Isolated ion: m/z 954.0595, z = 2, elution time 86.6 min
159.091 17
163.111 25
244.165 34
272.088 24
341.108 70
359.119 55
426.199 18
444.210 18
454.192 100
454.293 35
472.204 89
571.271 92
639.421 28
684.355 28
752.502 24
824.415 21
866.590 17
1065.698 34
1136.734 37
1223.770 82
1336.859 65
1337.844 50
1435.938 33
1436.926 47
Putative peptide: (+27.99)-AGDSIVLSAISILGKPLPK (90%)
Chemical formula: C87H151N21O26; Precursor mass error: -5.0 ppm; Matched intensity: 80%; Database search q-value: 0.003; Source protein: Titin (Ttn, A2ASS6); Protein's organism: Mus musculus; Order not shown by the fragments: A1-D3, I10-I12, G14-L17, P18-K19
Peak annotations:
* 244.165 = y2
* 272.088 = b3
* 341.108 = b4-H2O
* 359.119 = b4
* 444.210 = a5
* 454.192 = b5-H2O
* 472.204 = b5
* 571.271 = b6
* 639.421 = y6
* 684.355 = b7
* 752.502 = y7
* 824.415 = b9-H2O
* 1065.698 = y10
* 1136.734 = y11
* 1223.770 = y12
* 1336.859 = y13
* 1435.938 = y14

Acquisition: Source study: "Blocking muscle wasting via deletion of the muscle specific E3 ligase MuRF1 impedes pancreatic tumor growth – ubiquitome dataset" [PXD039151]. Sampled organism(s): Mus musculus. Conditions of this sample: material: tibialis anterior muscle (pooled); extract: diGly (K-ε-GG) ubiquitin remnant peptide enrichment. Protease for the digest: trypsin. The mass spectrometer used was Orbitrap Fusion Lumos, with HCD as the fragmentation method.